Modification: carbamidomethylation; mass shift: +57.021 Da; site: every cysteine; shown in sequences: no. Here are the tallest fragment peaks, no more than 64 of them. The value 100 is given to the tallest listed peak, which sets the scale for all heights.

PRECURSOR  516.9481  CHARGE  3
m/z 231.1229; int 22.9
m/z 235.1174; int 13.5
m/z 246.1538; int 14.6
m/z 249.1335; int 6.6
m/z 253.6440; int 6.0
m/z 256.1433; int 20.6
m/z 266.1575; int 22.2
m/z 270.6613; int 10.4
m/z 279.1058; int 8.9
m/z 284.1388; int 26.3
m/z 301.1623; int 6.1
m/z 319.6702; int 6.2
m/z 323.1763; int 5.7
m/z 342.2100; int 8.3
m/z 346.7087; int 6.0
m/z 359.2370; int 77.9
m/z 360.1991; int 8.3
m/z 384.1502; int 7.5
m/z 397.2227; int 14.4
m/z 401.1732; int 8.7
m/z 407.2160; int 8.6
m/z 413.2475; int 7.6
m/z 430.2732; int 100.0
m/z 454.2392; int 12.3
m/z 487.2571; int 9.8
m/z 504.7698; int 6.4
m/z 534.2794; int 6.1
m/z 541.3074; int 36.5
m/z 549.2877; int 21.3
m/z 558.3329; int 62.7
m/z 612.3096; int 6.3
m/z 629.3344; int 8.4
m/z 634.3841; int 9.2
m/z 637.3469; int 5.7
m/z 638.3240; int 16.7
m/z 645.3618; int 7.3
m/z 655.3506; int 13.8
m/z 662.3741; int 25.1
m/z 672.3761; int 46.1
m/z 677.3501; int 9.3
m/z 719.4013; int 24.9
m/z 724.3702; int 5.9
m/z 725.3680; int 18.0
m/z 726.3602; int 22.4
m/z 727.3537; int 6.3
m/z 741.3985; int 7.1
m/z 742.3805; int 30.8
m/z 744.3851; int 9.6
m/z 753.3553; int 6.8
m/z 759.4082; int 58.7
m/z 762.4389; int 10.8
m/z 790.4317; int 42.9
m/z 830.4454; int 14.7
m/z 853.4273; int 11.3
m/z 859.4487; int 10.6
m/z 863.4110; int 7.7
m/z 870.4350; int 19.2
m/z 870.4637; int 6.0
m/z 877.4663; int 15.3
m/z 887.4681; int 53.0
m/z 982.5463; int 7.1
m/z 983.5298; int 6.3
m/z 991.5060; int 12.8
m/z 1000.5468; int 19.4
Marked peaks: [(235.12, "int. HP"), (246.15, "y2"), (249.13, "b2-NH3"), (256.14, "int. PW-CO"), (266.16, "b2"), (284.14, "int. PW"), (323.18, "b5-NH3++"), (342.21, "y3-NH3"), (359.24, "y3"), (360.20, "b6++"), (397.22, "int. PWL"), (401.17, "int. ASNQ"), (407.22, "y8-NH3++"), (413.25, "y4-NH3"), (430.27, "y4"), (454.24, "int. PWLG"), (487.26, "b9-H2O++"), (534.28, "int. HPWL"), (541.31, "y5-NH3"), (549.29, "b4"), (558.33, "y5"), (612.31, "int. PWLGAS"), (645.36, "b5-NH3"), (655.35, "y6-NH3"), (662.37, "b5"), (672.38, "y6"), (719.40, "b6"), (741.40, "y7-H2O"), (742.38, "y7-NH3"), (759.41, "y7"), (762.44, "a7"), (790.43, "b7"), (830.45, "y8"), (859.45, "b8-H2O"), (870.44, "y9-NH3"), (877.47, "b8"), (887.47, "y9"), (982.55, "y10-H2O"), (983.53, "y10-NH3"), (991.51, "b9"), (1000.55, "y10")]
Plausible peptides:
- KHPWLGASNQALAR | confident
Modified residues: none
Elemental formula: C69H109N23O18
Backbone bonds with an ion: 10 of 13
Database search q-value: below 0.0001
Neutral mass: 1547.822 Da

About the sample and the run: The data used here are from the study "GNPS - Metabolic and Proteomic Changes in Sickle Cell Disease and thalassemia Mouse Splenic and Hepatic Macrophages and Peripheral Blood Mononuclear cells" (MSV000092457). Taxon: Mus musculus. The sample: material: spleen macrophages; health: beta-thalassemia; genotype: Hbbth3/+ (heterozygous beta1/beta2 globin deletion). Enzymatic digestion was performed using trypsin. For these measurements the instrument was timsTOF Pro 2.